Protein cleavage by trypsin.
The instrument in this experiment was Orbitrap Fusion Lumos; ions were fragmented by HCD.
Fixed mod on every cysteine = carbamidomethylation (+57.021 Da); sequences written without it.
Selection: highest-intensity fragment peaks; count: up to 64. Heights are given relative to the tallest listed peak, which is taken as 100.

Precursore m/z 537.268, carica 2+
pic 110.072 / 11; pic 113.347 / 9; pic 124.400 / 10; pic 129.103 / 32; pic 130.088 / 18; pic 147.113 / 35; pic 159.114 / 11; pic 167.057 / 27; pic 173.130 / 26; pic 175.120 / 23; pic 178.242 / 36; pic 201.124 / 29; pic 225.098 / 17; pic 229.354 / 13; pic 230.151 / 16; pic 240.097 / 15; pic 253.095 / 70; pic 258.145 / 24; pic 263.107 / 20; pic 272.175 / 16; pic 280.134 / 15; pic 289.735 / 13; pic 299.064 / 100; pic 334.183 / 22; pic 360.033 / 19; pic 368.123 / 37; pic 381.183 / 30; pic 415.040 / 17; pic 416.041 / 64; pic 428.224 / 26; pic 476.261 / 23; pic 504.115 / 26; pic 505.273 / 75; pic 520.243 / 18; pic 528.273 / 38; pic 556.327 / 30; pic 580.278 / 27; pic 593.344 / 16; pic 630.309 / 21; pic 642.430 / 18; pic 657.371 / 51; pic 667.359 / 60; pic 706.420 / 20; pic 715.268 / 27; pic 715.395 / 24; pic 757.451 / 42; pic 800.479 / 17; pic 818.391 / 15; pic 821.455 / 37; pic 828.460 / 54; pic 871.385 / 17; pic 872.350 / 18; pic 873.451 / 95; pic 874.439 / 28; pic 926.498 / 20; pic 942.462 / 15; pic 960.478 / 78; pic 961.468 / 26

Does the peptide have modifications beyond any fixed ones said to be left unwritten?
Yes: oxidation on M8.

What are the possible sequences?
{"DHDIVLSM[Oxidation]K": 0.99}

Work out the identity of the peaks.
imm. H (110.072); y1-18 (129.103); y1-17 (130.088); y1 (147.113); a2 (225.098); y2-64 (230.151); b2 (253.095); b3 (368.123); y3 (381.183); y4-18 (476.261); prec-64^2 (505.273); prec-18^2 (528.273); b5 (580.278); y5 (593.344); y6 (706.420); y7-64 (757.451); y7 (821.455)
Likely co-fragmented peptide: ISSETGNLPR, charge 2, m/z 537.28; its peaks: y1 (175.120); b2 (201.124); y2 (272.175); y5 (556.327); y6 (657.371); y8 (873.451); y9 (960.478)